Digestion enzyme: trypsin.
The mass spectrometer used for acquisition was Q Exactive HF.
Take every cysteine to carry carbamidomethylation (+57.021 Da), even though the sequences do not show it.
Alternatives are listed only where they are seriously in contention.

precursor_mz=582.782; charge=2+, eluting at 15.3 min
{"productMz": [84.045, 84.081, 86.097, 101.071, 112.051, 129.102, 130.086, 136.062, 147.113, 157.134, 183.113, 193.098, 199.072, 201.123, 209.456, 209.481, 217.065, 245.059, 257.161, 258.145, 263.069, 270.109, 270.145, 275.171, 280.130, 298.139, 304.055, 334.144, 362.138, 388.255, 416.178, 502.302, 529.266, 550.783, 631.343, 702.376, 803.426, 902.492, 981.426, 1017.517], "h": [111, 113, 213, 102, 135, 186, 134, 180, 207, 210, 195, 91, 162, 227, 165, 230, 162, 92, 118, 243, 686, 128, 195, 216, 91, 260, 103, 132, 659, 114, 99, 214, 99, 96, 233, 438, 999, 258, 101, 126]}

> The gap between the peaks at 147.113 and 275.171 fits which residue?
With a residue mass of 128.059, glutamine (Q) matches the gap of 128.058.

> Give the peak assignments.
803.426 y7 | 263.069 b2 | 362.138 b3 | 702.376 y6 | 298.139 b3-CH4SO | 902.492 y8 | 258.145 y2-NH3 | 631.343 y5 | 201.123 int. VT | 275.171 y2 | 502.302 y4 | 86.097 L/I immonium | 147.113 y1 | 183.113 int. VT-H2O | 129.102 y1-H2O | 199.072 b2-CH4SO | 130.086 y1-NH3 | 334.144 a3 | 1017.517 y9 | 257.161 y2-H2O | 388.255 y3 | 84.081 K-NH3 immonium | 84.045 E-H2O immonium | 101.071 Q immonium | 416.178 int. TAEN | 550.783 precursor-CH4SO^2 | 245.059 b2-H2O

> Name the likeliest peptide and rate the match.
M(+15.99)DVTAENIQK
Match confidence: secure